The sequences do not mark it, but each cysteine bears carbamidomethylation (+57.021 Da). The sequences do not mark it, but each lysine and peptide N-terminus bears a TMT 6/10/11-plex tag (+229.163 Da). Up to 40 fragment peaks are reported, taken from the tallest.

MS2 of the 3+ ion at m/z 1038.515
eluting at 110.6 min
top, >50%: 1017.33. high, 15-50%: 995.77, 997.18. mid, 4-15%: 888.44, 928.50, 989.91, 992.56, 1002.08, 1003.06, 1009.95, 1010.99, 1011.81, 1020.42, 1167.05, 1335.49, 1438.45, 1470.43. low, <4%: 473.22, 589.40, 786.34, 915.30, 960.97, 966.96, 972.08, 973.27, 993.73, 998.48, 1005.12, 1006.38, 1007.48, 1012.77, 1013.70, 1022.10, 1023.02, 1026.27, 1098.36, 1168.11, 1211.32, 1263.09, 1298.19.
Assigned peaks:
mz,ion
473.22,b2
928.50,y6
1009.95,y17^2+
1470.43,b23^2+
Sequence: QDM(ox)EQAM(ox)TSSEMANSLGLPALKDR 45%; else QDMEQAM(ox)TSSEM(ox)ANSLGLPALKDR 30%; else QDM(ox)EQAMTSSEM(ox)ANSLGLPALKDR 15%
Same sequence; the site is what is uncertain.
Precursor neutral mass: 3112.523 Da

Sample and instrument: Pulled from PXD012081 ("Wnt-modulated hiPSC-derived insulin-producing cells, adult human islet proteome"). In terms of species, the sample is from Homo sapiens. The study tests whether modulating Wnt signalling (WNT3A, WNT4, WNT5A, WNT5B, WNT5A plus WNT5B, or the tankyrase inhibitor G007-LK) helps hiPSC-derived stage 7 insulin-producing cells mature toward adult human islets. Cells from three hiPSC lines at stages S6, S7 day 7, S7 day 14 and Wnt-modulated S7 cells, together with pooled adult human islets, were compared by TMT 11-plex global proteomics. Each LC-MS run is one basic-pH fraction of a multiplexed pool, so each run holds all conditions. Experimental condition: run type: fraction series; material: hiPSC-derived pancreatic endocrine cells and adult pancreatic islets (mixed in TMT pool); extract: basic pH reversed-phase peptide fraction. Digested with trypsin. Instrument: Orbitrap Fusion, CID. Expect fragment mass errors of up to 0.5 m/z.